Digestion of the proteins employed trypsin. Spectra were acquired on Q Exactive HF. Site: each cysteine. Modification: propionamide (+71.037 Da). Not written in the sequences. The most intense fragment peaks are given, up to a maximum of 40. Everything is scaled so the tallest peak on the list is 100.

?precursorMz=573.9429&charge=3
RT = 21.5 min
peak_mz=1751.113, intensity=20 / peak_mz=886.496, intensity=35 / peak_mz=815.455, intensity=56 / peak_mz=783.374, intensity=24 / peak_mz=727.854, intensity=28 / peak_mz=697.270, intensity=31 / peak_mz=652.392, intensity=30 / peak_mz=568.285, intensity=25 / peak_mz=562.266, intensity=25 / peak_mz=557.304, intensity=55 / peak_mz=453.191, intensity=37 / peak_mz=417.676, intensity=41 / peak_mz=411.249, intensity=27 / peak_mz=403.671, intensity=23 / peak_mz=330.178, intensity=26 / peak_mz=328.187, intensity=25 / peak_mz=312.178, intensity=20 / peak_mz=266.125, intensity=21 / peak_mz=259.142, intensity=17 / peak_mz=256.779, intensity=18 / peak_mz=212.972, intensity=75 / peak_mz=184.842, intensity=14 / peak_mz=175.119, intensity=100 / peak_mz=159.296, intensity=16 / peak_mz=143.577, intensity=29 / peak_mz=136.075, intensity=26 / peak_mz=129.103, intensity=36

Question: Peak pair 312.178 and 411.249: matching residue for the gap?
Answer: Measured gap 99.071 versus residue mass 99.068: a match to valine (V).

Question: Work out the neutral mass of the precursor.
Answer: The m/z less the proton mass (1.00728), all multiplied by 3, is 1718.807 Da.

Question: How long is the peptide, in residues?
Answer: Length: 14 residues.

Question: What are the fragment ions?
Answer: Y immonium at 136.075 | y_1 at 175.119 | b_2 at 266.125 | y_2 at 312.178 | y_3 at 411.249 | b_7^2+ at 417.676 | b_8^2+ at 453.191 | y_5 at 652.392 | b_6 at 697.270 | y_12^2+ at 727.854 | y_13-NH3^2+ at 783.374 | y_6 at 815.455 | y_7 at 886.496

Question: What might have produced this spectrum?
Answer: HQADACHAYQIVHR
How sure: 0.99

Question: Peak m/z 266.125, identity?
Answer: You are looking at b_2 at m/z 266.125, which corresponds to the first 2 residues (HQ), charge 1+.

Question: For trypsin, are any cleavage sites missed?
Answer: The peptide contains none.